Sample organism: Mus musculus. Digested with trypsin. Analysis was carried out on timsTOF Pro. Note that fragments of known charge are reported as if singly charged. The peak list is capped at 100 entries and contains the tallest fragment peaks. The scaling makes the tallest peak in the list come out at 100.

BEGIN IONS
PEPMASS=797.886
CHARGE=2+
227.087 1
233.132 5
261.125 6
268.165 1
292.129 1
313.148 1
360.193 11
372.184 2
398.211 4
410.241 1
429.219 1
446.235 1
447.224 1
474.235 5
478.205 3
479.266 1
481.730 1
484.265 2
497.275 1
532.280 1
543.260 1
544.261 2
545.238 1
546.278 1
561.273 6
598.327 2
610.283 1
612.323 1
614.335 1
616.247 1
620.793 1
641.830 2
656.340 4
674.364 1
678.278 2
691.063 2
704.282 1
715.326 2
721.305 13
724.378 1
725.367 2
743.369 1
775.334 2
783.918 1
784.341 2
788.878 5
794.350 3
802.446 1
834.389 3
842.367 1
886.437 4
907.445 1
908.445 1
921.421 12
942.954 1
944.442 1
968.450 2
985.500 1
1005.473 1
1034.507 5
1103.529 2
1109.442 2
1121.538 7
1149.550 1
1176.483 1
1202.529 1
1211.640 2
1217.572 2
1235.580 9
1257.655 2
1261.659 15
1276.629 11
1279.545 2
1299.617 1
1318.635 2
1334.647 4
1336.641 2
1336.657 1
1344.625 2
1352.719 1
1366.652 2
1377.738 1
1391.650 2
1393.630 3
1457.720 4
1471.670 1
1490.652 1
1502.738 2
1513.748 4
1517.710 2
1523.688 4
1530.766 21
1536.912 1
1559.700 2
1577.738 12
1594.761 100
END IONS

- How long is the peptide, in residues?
  13 amino acid residues.

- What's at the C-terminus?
  Lysine, K.

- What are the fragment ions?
  y3 = 398.21 | y5 = 721.31 | y6 = 834.39 | y7 = 921.42 | y9 = 1121.54 | y10 = 1235.58 | y12^2 = 724.38 | b2 = 261.13 | b3 = 360.19 | b4 = 474.24 | b5 = 561.27 | b9 = 1034.51 | y5-NH3 = 704.28 | y9-H2O = 1103.53 | y10-H2O = 1217.57 | b4-CH4SO = 410.24 | b5-H2O = 543.26 | b6-H2O = 656.34 | b7-H2O = 743.37 | a2 = 233.13 | prec-H2O^2 = 788.88 | prec = 1594.76

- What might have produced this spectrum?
  M[Oxidation]IVNSLSLC[Carbamidomethyl]YHNK (confidence 99%)

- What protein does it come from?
  tRNA-dihydrouridine(20) synthase [NAD(P)+]-like (Dus2, Q9D7B1), residues 1 to 13.